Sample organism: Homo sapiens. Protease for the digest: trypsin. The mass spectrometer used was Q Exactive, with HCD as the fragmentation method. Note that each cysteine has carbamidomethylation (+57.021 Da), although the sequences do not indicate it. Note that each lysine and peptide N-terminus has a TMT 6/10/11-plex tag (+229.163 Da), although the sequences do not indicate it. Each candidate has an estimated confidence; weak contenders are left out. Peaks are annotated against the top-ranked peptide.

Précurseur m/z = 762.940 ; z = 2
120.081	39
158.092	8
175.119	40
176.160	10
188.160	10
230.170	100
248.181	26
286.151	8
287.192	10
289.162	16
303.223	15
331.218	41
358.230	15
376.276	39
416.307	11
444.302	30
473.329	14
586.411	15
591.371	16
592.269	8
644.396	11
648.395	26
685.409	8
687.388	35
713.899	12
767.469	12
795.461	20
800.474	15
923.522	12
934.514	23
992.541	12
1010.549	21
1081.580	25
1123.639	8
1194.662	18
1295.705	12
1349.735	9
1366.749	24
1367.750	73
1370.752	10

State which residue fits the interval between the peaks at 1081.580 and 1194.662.
Observed difference: 113.082. Matching residue: leucine or isoleucine (L/I). Residue mass: 113.084.

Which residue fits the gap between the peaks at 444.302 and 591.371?
The separation is 147.069, consistent with phenylalanine (F) at residue mass 147.068.

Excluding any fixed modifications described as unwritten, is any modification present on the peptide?
No, none to report.

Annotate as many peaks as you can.
175.119 y1 +R
934.514 y8
1081.580 y9 +F
1194.662 y10 +L
331.218 b1 +T
444.302 b2 +L
591.371 b3 +F
648.395 b4 +G
795.461 b5 +F
923.522 b6 +Q
1010.549 b7 +S
1123.639 b8 +L
158.092 y1-17
286.151 y2-17
992.541 b7-18
303.223 a1
416.307 a2
767.469 a5
120.081 F immonium
230.170 whole tag

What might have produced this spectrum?
TLFGFQSLVQR (confidence 99%)

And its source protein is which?
Myotubularin-related protein 11 (MTMR11, A4FU01), residues 399 to 409.

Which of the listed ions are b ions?
b1, b2, b3, b4, b5, b6, b7 and b8.

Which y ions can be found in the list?
y1, y8, y9 and y10.

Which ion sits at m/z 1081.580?
You are looking at y9 at m/z 1081.580, which corresponds to the last 9 residues (FGFQSLVQR), charge 1+.